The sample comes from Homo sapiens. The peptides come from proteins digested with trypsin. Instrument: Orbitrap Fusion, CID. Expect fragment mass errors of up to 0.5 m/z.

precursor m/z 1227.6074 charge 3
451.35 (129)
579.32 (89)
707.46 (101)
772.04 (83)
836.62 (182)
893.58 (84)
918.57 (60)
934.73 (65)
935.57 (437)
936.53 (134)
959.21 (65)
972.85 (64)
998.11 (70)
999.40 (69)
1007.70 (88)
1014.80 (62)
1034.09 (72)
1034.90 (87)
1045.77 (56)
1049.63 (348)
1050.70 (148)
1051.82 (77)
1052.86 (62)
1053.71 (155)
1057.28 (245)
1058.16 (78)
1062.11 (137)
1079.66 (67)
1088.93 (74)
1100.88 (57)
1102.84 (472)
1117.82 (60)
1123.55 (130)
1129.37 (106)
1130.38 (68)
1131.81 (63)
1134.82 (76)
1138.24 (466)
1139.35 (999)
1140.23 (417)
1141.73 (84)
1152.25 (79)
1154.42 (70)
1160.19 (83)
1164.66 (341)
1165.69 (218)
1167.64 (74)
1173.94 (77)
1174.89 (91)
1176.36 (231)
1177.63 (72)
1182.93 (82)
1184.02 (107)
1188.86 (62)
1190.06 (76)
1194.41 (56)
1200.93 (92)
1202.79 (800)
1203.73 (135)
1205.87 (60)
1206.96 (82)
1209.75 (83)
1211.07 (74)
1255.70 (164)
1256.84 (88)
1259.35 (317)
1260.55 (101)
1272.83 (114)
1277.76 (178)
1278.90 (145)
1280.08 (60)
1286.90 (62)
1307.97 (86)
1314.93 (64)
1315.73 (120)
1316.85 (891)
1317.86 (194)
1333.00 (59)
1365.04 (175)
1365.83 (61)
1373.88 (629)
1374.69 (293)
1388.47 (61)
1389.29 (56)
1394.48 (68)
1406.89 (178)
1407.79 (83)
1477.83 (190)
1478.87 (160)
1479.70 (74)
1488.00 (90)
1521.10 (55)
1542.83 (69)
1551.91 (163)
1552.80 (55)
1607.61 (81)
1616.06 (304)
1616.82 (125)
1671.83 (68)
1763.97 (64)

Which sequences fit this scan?
(+304.21)-ASHLGNELEGTEELC(+57.02)C(+57.02)VAELDNPMQQK(+304.21)
Chance of being right: 99%

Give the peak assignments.
b21^2+ (1316.85), b19^2+ (1202.79), b22^2+ (1373.88), b17^2+ or y26^3+ (1102.84), b18^2+ (1138.24), y5 (935.57), y6 (1049.63), y7 (1164.66), b20^2+ (1259.35), b26^2+ (1616.06), y7 isotope (1165.69), y10 (1477.83), b13^2+ (836.62), y9 (1406.89), y8 (1277.76), b9 (1255.70), b25^2+ (1551.91), y10 isotope (1478.87), y6 isotope (1050.70), y8 isotope (1278.90), y5 isotope (936.53), y1 (451.35), y3 (707.46), b24^2+ (1488.00), y2 (579.32), b9 isotope (1256.84), y9 isotope (1407.79), b12^2+ (772.04), y16^2+ (1134.82), b12 (1542.83), b13 (1671.83), y5-NH3 (918.57)